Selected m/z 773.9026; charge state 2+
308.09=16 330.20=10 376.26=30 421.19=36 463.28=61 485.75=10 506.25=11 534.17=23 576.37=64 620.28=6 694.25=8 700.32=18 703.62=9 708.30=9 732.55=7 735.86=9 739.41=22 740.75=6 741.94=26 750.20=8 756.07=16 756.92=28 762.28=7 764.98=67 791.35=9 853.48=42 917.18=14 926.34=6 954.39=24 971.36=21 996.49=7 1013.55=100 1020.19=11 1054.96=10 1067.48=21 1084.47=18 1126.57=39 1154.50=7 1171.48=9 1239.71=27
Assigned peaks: 308.09 [b2], 376.26 [y1], 421.19 [b3], 463.28 [y2], 506.25 [a4], 534.17 [b4], 576.37 [y3], 620.28 [y8^2], 694.25 [b5], 700.32 [y9^2], 739.41 [y4], 764.98 [p-18^2], 791.35 [b6-17], 853.48 [y5], 954.39 [b7-17], 971.36 [b7], 996.49 [y6-17], 1013.55 [y6], 1067.48 [b8-17], 1084.47 [b8], 1126.57 [y7], 1154.50 [b9-17], 1171.48 [b9], 1239.71 [y8]
Hits:
#1 FC(cam)LIC(cam)NYLSK(tmt) - confident
Modified residues: carbamidomethylation on C2, carbamidomethylation on C5 and a TMT 6/10/11-plex tag on K10; Formula: C67[13C]4H112N15[15N]O18S2; Precursor mass error: +1.3 ppm; Matched intensity: 79%; Bonds covered: 9 of 9; Stretches of unproven order: none

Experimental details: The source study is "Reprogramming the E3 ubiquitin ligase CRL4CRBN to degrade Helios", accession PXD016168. Derived from Homo sapiens. Conditions of this sample: run type: fraction series; strain: Jurkat; material: cells; health: T-cell acute lymphoblastic leukemia cell line; time: 4 hours; tmt channels: vehicle (DMSO) x3, ALV1 1 µM, ALV2 1 µM; fraction: 1. Cleaved with trypsin. Instrument and fragmentation method: Orbitrap Fusion Lumos, CID. The fragment scans are low resolution (about ±0.5 m/z).